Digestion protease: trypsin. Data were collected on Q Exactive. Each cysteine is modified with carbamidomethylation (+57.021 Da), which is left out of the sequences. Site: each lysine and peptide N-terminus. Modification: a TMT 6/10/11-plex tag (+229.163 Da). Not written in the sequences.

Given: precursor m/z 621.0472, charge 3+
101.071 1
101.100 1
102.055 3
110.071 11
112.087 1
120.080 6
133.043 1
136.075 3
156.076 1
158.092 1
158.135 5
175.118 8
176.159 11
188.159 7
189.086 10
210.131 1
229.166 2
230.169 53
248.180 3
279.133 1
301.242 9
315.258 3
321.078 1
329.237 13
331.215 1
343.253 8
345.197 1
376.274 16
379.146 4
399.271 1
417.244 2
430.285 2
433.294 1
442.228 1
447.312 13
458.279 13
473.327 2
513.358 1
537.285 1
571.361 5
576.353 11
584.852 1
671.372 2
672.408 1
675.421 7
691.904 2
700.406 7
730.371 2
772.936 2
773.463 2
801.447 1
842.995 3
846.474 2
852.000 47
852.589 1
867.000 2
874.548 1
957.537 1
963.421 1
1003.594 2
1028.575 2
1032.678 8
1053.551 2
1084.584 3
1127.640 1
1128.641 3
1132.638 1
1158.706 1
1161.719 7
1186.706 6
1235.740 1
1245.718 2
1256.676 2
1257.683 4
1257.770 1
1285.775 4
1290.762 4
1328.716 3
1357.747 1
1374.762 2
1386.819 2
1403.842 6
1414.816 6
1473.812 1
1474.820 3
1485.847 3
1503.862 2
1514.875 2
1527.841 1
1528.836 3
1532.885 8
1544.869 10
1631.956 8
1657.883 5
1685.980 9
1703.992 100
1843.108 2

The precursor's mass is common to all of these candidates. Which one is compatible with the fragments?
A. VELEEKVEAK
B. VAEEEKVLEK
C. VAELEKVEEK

A fits best. Match counts for b and y ions: 17 for A, 4 for B and 4 for C.

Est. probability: 0.99
Fragment matches: immonium E 102.055; intact tag 230.169; a1+ 301.242; b1+ 329.237; y1+ 376.274; a2+ 430.285; y2+ 447.312; b2+ 458.279; b3+ 571.361; y3+ 576.353; b6-H2O++ 584.852; a4+ 672.408; y4+ 675.421; b4+ 700.406; y5+ 1032.678; a6+ 1158.706; y6+ 1161.719; b6+ 1186.706; a7+ 1257.770; b7+ 1285.775; y7+ 1290.762; y8-NH3+ 1386.819; y8+ 1403.842; b8+ 1414.816; b9+ 1485.847; y9-H2O+ 1514.875; y9+ 1532.885